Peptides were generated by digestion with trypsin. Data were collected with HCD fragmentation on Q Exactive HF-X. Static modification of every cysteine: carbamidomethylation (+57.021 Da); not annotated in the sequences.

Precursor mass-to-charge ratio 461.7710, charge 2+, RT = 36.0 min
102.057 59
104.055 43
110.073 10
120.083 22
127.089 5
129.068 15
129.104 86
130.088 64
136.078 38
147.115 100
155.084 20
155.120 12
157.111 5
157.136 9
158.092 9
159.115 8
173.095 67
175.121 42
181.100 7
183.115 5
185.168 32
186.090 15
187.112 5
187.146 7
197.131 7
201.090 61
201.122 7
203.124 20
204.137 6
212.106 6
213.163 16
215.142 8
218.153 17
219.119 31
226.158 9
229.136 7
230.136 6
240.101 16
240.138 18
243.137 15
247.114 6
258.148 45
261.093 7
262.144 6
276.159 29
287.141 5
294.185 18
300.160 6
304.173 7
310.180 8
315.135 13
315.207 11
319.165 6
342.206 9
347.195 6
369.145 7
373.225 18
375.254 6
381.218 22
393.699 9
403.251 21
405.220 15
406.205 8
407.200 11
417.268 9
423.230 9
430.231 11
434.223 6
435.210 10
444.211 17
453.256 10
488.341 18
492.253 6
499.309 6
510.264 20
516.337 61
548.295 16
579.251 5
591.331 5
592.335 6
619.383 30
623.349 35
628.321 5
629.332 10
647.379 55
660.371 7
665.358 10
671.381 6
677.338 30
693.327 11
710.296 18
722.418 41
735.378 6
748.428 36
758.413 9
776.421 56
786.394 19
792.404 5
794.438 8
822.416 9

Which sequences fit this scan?
RFVIMEK
Reliability: 98%

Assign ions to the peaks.
147.12: y1 +K
276.16: y2 +E
407.20: y3 +M
310.18: y5^2 +VI
403.25: b3 +RFV
516.34: b4 +I
647.38: b5 +M
776.42: b6 +E
129.10: y1-H2O
130.09: y1-NH3
258.15: y2-H2O
748.43: y6-H2O
499.31: b4-NH3
758.41: b6-H2O
375.25: a3
488.34: a4
619.38: a5
453.26: precursor-NH3^2
102.06: imm E
104.06: imm M
120.08: imm F

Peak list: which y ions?
y1, y2, y3 and y5.